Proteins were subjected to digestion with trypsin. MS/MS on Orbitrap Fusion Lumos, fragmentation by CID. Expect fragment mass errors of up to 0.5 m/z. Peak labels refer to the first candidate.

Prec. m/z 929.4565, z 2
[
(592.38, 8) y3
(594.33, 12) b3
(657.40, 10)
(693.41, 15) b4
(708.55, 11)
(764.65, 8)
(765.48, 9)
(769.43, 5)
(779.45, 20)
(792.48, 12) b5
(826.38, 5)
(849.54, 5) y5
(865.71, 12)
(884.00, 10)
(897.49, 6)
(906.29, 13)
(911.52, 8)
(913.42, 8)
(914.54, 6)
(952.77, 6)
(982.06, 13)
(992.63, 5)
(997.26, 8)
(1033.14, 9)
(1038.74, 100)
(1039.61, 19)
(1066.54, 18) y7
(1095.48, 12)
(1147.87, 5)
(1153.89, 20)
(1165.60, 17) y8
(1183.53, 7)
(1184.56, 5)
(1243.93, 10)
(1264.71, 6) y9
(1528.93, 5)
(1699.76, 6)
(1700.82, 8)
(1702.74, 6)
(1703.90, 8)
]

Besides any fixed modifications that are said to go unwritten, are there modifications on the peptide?
Yes, it bears a TMT 6/10/11-plex tag on the N-terminus, carbamidomethylation on C1, carbamidomethylation on C6, carbamidomethylation on C9 and a TMT 6/10/11-plex tag on K12.

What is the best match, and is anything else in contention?
(+229.16)-C(+57.02)GFVVC(+57.02)GPC(+57.02)SEK(+229.16) (prob. 99%)

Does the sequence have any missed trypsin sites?
Missed cleavages: none.

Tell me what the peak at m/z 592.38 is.
m/z 592.38, ion y3, the last 3 residues (SEK), charge 1+.